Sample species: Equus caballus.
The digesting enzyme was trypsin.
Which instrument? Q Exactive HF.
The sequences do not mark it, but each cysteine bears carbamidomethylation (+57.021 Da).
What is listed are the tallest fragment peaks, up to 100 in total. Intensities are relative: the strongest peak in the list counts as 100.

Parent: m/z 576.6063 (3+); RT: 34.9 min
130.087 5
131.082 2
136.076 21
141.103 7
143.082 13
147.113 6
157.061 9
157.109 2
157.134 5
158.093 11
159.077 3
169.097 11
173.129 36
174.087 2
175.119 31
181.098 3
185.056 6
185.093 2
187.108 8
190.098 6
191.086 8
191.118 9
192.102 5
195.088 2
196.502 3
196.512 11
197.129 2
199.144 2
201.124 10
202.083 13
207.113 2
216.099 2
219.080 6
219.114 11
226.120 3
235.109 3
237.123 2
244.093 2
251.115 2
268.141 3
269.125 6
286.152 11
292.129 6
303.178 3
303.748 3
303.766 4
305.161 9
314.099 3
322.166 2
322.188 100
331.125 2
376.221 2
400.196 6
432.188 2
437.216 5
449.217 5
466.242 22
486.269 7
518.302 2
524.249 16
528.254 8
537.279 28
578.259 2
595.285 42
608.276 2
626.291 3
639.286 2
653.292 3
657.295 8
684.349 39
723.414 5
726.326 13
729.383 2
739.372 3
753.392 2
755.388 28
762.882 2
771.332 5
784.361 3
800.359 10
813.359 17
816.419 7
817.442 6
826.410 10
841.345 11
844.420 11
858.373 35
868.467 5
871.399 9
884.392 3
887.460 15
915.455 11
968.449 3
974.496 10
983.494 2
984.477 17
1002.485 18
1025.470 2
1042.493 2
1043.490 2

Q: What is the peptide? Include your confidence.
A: SLERPSSSASMASDFR (0.99)

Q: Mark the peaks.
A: 131.082 internal SA-CO | 157.109 y1-H2O | 158.093 y1-NH3 | 159.077 internal SA | 173.129 a2 | 175.119 y1 | 185.093 internal PS | 191.086 internal SM-CO | 201.124 b2 | 219.080 internal SM | 219.114 y3^2 | 268.141 internal ER-H2O | 286.152 internal ER | 305.161 y2-NH3 | 322.188 y2 | 437.216 y3 | 486.269 b4 | 524.249 y4 | 578.259 y5-NH3 | 595.285 y5 | 726.326 y6 | 739.372 b7-H2O | 813.359 y7 | 816.419 a8 | 826.410 b8-H2O | 844.420 b8 | 884.392 y8 | 887.460 a9 | 915.455 b9 | 974.496 a10 | 984.477 b10-H2O | 1002.485 b10
Probable second peptide in the scan: SNEQRQDIAFAYQR/3 at m/z 575.95, with 202.083 b2 | 303.178 y2 | 331.125 b3 | 466.242 y3 | 537.279 y4 | 684.349 y5 | 755.388 y6 | 858.373 b7 | 868.467 y7 | 983.494 y8 | 1042.493 b9